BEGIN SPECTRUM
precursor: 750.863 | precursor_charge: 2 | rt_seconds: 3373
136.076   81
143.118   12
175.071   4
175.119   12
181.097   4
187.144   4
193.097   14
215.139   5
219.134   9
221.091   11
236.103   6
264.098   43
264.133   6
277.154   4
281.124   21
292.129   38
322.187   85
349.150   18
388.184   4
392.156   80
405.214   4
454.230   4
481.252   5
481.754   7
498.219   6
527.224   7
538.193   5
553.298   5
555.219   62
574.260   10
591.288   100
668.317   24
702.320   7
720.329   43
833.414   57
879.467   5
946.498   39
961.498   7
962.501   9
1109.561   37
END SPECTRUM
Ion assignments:
- y1, 175.119
- y2, 322.187
- y5, 591.288
- y6, 720.329
- y7, 833.414
- y8, 946.498
- y9, 1109.561
- b2, 264.098
- b3, 392.156
- b4, 555.219
- y5-17, 574.260
- y6-18, 702.320
- b4-17, 538.193
- a2, 236.103
- a4, 527.224
- int(YQ-28), 264.133
- int(YL), 277.154
- int(YQ), 292.129
- int(QYL), 405.214
- imm Y, 136.076
Shortlist:
1) [Carbamyl]-GYQYLLEPGDFR (85%)
Monoisotopic mass: 1499.7045 Da
Share of listed intensity explained: 80%
Cleavages seen: 8 of 11
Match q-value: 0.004

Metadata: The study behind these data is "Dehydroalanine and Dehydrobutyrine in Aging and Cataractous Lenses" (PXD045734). The sample derives from Homo sapiens. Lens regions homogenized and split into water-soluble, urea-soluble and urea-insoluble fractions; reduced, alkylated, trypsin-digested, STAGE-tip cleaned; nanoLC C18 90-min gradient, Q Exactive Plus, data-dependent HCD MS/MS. Sample details: material: lens fiber cells; extract: urea-insoluble fraction; lens region: cortex. Proteins were digested with trypsin. Tandem mass spectra were obtained by HCD.